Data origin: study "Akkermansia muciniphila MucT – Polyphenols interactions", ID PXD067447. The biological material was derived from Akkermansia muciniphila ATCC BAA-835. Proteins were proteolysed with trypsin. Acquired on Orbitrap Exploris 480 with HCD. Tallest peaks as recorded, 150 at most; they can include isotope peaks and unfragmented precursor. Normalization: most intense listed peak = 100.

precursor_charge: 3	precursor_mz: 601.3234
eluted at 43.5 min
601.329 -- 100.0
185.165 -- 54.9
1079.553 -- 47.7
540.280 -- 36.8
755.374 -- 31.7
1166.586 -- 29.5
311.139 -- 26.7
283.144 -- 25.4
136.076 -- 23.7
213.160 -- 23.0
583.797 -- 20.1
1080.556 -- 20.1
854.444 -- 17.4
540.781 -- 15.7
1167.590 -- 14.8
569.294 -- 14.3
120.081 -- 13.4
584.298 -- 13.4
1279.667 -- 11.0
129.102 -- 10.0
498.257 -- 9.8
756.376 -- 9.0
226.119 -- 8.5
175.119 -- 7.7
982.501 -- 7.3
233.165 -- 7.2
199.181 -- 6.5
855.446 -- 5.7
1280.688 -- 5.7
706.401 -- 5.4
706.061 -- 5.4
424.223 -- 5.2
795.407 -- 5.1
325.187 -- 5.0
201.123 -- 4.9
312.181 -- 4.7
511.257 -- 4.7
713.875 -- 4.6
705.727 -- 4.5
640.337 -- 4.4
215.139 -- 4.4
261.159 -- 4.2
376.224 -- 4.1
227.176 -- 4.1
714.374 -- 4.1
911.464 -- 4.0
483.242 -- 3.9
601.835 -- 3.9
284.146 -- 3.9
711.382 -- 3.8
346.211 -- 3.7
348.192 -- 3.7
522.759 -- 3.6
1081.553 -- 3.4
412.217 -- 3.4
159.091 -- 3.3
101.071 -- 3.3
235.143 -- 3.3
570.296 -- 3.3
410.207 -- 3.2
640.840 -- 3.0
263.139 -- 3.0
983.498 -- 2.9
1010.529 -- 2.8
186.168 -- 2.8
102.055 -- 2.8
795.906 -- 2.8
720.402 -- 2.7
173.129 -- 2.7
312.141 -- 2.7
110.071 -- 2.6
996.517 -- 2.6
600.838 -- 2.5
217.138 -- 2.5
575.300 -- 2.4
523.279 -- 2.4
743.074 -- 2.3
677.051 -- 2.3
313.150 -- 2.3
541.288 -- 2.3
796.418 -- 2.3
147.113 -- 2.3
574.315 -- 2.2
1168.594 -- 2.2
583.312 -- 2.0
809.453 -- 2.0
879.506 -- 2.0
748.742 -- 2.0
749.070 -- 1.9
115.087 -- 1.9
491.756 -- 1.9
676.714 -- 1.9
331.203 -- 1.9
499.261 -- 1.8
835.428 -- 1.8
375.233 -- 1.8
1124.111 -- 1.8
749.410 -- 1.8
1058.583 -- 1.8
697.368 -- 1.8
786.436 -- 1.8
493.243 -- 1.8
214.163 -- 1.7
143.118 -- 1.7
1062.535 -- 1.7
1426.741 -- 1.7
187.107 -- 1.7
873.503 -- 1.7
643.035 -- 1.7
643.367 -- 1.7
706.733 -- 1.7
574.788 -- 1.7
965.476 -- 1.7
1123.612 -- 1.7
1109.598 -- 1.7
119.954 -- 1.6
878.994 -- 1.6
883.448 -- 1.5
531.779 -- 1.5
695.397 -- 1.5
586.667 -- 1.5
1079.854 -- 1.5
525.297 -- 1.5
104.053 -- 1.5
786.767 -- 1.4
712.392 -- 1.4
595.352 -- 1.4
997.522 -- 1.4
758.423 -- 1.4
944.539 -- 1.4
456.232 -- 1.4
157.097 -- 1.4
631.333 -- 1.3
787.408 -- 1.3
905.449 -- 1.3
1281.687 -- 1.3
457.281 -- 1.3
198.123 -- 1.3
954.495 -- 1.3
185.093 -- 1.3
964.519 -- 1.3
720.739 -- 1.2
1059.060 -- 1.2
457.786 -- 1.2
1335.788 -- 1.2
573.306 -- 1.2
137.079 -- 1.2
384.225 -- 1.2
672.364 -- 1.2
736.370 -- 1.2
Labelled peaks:
m/z 101.071: imm. Q
m/z 110.071: imm. H
m/z 120.081: imm. F
m/z 136.076: imm. Y
m/z 137.079: imm. Y iso1
m/z 157.097: internal SP-CO
m/z 159.091: imm. W
m/z 173.129: internal IS-CO
m/z 175.119: y(1)
m/z 185.093: internal SP
m/z 185.165: a(2)
m/z 186.168: a(2) iso1
m/z 198.123: internal PQ-CO
m/z 201.123: internal IS
m/z 213.160: b(2)
m/z 214.163: b(2) iso1
m/z 226.119: internal PQ
m/z 233.165: internal FI-CO
m/z 235.143: internal VY-CO
m/z 261.159: internal FI
m/z 263.139: internal VY
m/z 283.144: internal YF-CO
m/z 284.146: internal YF-CO iso1
m/z 311.139: internal YF
m/z 312.141: internal YF iso1
m/z 312.181: y(2)
m/z 313.150: internal SPQ
m/z 325.187: internal PQV
m/z 348.192: internal FIS
m/z 376.224: b(3)
m/z 410.207: internal VYF
m/z 412.217: internal SPQV
m/z 424.223: internal YFI
m/z 483.242: y(7)-NH3^2
m/z 491.756: y(7)^2
m/z 498.257: y(3)
m/z 499.261: y(3) iso1
m/z 511.257: internal YFIS
m/z 540.280: y(8)^2
m/z 540.781: y(8)^2 iso1
m/z 541.288: y(8)^2 iso2
m/z 569.294: y(4)
m/z 570.296: y(4) iso1
m/z 574.788: y(9)-H2O^2
m/z 583.797: y(9)^2
m/z 584.298: y(9)^2 iso1
m/z 631.333: y(10)-H2O^2
m/z 640.337: y(10)^2
m/z 640.840: y(10)^2 iso1
m/z 713.875: y(11)^2
m/z 714.374: y(11)^2 iso1
m/z 755.374: y(5)
m/z 756.376: y(5) iso1
m/z 795.407: y(12)^2
m/z 795.906: y(12)^2 iso1
m/z 854.444: y(6)
m/z 855.446: y(6) iso1
m/z 965.476: y(7)-NH3
m/z 982.501: y(7)
m/z 983.498: y(7) iso1
m/z 1062.535: y(8)-NH3
m/z 1079.553: y(8)
m/z 1080.556: y(8) iso1
m/z 1081.553: y(8) iso2
m/z 1166.586: y(9)
m/z 1167.590: y(9) iso1
m/z 1168.594: y(9) iso2
m/z 1279.667: y(10)
m/z 1426.741: y(11)
Proposed sequence: IVYFISPQVWAWHR (0.99)
Calculated mass: 1800.9464 Da
Cleavages seen: 12 of 13
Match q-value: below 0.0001
Measured neutral mass: 1800.948 Da